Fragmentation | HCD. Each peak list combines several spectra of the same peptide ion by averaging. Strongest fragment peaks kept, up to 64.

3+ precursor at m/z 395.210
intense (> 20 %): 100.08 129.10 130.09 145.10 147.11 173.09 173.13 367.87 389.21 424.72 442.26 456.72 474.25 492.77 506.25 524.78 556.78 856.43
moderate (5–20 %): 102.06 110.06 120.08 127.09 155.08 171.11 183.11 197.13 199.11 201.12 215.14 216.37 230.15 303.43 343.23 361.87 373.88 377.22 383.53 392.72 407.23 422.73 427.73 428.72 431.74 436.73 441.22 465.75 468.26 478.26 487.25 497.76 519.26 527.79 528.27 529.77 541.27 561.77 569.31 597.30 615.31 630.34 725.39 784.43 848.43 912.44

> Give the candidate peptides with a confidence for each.
ELRSEKFM[Oxidation]K
Posterior probability: 99%
Competing matches: none close

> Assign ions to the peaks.
147.11  y_1
441.22  y_3
569.31  y_4
527.79  y_8²⁺
615.31  b_5
519.26  b_8²⁺
129.10  y_1-H2O
130.09  y_1-NH3
230.15  y_2-CH4SO
377.22  y_3-CH4SO
468.26  b_4-H2O
597.30  b_5-H2O
725.39  b_6-H2O
436.73  b_7-H2O²⁺
102.06  a_1
215.14  a_2
373.88  parent-CH4SO³⁺
389.21  parent-H2O³⁺
120.08  immonium F

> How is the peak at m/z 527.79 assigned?
The peak at m/z 527.79 is assigned to y_8²⁺, which represents the last 8 residues (LRSEKFMK), charge 2+.

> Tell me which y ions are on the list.
y1, y3, y4 and y8.